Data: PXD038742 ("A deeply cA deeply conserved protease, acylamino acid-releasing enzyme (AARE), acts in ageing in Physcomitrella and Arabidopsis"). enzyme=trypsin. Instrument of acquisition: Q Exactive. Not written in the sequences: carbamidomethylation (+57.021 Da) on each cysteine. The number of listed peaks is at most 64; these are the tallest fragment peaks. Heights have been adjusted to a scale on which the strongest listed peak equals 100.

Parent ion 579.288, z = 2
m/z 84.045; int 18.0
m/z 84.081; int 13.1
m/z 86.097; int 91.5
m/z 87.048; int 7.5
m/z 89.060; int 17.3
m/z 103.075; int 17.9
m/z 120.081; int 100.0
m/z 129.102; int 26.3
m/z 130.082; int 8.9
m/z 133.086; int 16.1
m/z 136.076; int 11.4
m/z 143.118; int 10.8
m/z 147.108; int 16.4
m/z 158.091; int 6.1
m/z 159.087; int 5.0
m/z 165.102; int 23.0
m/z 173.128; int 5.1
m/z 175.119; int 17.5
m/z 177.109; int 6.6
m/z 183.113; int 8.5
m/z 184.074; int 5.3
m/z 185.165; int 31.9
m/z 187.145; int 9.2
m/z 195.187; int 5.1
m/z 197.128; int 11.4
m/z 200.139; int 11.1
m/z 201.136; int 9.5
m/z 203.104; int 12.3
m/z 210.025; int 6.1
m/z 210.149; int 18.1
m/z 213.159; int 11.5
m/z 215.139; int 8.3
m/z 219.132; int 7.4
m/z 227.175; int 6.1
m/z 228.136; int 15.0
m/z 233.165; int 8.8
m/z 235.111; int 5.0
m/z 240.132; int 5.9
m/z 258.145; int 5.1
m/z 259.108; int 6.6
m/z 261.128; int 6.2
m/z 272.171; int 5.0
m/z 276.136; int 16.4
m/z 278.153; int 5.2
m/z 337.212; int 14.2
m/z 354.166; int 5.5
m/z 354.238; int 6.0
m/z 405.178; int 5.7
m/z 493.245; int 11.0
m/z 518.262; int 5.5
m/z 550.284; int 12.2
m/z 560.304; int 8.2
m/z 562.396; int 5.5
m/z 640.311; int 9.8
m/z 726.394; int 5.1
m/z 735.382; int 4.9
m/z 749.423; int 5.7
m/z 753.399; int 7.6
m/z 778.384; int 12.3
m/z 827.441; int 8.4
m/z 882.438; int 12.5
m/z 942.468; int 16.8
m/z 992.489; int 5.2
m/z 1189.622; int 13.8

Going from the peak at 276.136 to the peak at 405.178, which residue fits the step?
Measured gap 129.042 versus residue mass 129.043: a match to glutamate (E).

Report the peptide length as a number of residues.
Residues: 9.

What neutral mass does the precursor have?
The expression (m/z − 1.00728) × 2 evaluates to 1156.561 Da.

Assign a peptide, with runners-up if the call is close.
* FQELFSQMK	confident, 99%

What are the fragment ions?
120.081: Imm-F, 86.097: Imm-L/I, 129.102: y1-H2O, 84.045: Imm-E-H2O, 276.136: b2, 84.081: Imm-K-NH3, 882.438: y7, 493.245: y4, 640.311: y5, 753.399: y6, 259.108: b2-NH3, 261.128: y2-NH3, 405.178: b3, 518.262: b4, 992.489: y8-H2O, 278.153: y2, 735.382: y6-H2O

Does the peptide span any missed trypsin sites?
There are none.

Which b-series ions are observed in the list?
b2, b3 and b4.